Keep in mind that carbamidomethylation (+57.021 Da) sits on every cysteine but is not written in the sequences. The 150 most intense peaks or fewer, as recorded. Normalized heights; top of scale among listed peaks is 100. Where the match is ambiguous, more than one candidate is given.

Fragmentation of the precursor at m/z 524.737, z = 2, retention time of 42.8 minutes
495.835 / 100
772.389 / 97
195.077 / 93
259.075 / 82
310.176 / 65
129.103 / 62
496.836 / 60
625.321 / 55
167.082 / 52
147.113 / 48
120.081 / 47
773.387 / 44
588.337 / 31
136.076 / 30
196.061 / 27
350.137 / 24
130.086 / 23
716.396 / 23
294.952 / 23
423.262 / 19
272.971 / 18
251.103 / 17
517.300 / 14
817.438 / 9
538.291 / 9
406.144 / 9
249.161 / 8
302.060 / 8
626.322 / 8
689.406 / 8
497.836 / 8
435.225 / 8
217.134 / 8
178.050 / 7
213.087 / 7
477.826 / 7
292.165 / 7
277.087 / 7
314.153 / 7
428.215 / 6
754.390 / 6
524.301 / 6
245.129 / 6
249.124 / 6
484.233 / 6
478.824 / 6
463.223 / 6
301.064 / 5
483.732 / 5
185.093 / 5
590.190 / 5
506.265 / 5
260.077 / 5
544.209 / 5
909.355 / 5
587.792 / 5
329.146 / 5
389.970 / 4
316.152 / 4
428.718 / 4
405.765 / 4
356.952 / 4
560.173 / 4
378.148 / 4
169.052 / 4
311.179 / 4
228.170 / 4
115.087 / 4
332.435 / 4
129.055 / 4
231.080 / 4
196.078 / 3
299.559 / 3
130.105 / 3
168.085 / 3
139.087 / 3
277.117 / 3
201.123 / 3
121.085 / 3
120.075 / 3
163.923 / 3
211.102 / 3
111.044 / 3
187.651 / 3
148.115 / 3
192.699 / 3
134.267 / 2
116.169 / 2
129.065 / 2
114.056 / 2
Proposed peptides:
* EM[Oxidation]FSDIYK	near certain, 99%
Modifications: oxidation on M2
Formula: C47H69N9O16S
Theoretical neutral mass: 1047.4583 Da
Intensity explained: 48%
Neutral mass: 1047.459 Da
Order not shown by the fragments: E1-M2
Peak identities: F immonium = 120.081; F immonium M+1 = 121.085; y1-H2O = 129.103; y1-NH3 = 130.086; y1-H2O M+1 = 130.105; Y immonium = 136.076; y1 = 147.113; y1 M+1 = 148.115; b2-CH4SO = 213.087; b2-H2O = 259.075; b2-H2O M+1 = 260.077; b2 = 277.087; y2-H2O = 292.165; y2 = 310.176; y2 M+1 = 311.179; internal-SDI = 316.152; internal-FSD = 350.137; b3-H2O = 406.144; y3 = 423.262; internal-FSDI = 463.223; y4 = 538.291; y5 = 625.321; y5 M+1 = 626.322; y6 = 772.389; y6 M+1 = 773.387

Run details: Origin (species): Homo sapiens. Tandem mass spectra were obtained by HCD.